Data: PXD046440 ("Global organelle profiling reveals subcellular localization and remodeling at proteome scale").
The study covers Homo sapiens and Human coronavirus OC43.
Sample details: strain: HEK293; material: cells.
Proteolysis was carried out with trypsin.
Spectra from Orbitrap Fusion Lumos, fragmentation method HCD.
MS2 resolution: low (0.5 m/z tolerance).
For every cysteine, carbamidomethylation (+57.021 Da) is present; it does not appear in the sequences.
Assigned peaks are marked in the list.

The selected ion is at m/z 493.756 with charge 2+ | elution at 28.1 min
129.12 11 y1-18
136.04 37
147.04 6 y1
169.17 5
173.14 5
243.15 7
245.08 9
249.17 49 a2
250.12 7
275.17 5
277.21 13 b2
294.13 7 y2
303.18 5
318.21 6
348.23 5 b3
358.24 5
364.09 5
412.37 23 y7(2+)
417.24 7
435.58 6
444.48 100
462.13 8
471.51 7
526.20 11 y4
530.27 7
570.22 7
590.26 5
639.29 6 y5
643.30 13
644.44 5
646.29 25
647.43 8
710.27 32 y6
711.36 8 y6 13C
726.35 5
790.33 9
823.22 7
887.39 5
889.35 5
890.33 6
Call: YIAITMM[+15.9949]K
Certainty: good, 85%
Other candidates: YIAITM[+15.9949]MK (speculative, 10%)
The fragments leave the site open.
Modified residues: oxidation on M7; Calculated mass: 985.4977 Da; Precursor neutral mass: 985.497 Da; Stretches of unproven order: T5-M6